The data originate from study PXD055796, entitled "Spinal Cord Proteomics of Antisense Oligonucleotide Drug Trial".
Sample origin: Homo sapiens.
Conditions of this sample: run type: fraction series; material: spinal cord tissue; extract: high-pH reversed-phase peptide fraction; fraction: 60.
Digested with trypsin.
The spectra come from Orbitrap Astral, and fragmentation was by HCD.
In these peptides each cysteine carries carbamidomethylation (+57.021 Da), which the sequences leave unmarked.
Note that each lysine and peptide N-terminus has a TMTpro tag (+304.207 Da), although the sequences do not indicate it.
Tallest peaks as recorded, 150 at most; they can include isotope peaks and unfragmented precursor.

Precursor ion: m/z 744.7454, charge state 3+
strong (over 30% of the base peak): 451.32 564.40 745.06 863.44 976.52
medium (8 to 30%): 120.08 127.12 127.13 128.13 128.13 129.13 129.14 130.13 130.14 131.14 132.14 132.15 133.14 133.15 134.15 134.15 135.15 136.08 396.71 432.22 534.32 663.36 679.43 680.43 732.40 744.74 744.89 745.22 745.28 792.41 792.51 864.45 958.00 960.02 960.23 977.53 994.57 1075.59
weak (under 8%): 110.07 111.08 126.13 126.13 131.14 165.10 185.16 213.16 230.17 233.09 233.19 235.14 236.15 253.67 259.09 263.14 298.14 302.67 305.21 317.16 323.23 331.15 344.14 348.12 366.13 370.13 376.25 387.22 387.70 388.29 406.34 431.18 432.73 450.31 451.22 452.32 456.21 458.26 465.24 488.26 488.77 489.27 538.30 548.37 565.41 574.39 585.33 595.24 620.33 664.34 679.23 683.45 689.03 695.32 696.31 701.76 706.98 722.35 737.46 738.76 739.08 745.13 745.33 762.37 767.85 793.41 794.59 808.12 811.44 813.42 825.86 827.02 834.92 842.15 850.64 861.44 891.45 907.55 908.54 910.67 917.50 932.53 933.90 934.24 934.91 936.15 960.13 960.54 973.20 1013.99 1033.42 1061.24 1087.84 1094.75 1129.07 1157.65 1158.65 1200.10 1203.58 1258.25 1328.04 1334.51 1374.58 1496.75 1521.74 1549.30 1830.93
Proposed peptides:
* AGTEEAIVYSDIDLK (confidence 99%)
Precursor error: -1.7 ppm | Share of listed intensity explained: 54% | Taxon: Homo sapiens | Observed mass: 2231.214 Da
Identified fragments: 126.13 reporter ion | 126.13 reporter ion | 127.12 reporter ion | 127.13 reporter ion | 128.13 reporter ion | 128.13 reporter ion | 129.13 reporter ion | 129.14 reporter ion | 130.13 reporter ion | 130.14 reporter ion | 131.14 reporter ion | 131.14 reporter ion | 132.14 reporter ion | 132.15 reporter ion | 133.14 reporter ion | 133.15 reporter ion | 134.15 reporter ion | 134.15 reporter ion | 135.15 reporter ion | 136.08 Imm-Y | 185.16 IV-CO internal | 213.16 IV internal | 235.14 VY-CO internal | 259.09 EE internal | 263.14 VY internal | 305.21 whole tag | 344.14 DID internal | 348.12 YSD-H2O internal | 366.13 YSD internal | 376.25 b1 | 431.18 TEEA internal | 451.32 y1 | 452.32 y1 13C | 534.32 b3 | 564.40 y2 | 565.41 y2 13C | 620.33 y8-NH3 2+ | 663.36 b4 | 679.43 y3 | 680.43 y3 13C | 738.76 parent-H2O 3+ | 739.08 parent-NH3 3+ | 792.41 b5 | 792.51 y4 | 793.41 b5 13C | 863.44 b6 | 864.45 b6 13C | 907.55 y5 | 976.52 b7 | 977.53 b7 13C | 994.57 y6 | 1075.59 b8 | 1157.65 y7 | 1158.65 y7 13C